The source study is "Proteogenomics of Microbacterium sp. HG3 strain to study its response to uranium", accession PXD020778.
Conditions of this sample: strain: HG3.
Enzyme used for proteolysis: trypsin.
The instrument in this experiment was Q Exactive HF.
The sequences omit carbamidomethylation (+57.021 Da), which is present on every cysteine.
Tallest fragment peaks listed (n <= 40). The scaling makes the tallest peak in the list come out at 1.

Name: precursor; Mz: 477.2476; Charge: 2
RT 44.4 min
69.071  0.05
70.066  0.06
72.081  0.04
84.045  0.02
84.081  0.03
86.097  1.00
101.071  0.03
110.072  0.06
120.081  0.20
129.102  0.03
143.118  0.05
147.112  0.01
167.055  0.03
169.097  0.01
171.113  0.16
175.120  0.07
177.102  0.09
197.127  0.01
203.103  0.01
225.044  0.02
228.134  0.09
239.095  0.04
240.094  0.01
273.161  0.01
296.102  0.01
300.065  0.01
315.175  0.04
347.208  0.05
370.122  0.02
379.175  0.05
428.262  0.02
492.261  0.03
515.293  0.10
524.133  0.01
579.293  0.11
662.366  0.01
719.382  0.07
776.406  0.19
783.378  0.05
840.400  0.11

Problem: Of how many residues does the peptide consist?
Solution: The peptide has 9 residues.

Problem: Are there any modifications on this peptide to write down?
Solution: Yes. Modification list: oxidation on M8.

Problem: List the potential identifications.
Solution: IGGFSLGM[Oxidation]R - 99%

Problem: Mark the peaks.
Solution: 86.10 = imm. L/I, 120.08 = imm. F, 776.41 = y8-CH4SO+, 171.11 = b2+, 840.40 = y8+, 579.29 = y5+, 515.29 = y5-CH4SO+, 228.13 = b3+, 719.38 = y7-CH4SO+, 175.12 = y1+, 379.18 = y3+, 143.12 = a2+, 783.38 = y7+, 315.18 = y3-CH4SO+, 492.26 = y4+, 428.26 = y4-CH4SO+, 662.37 = y6-CH4SO+

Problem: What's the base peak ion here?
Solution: The identity of the m/z 86.097 peak is imm. L/I: the immonium ion of leucine or isoleucine.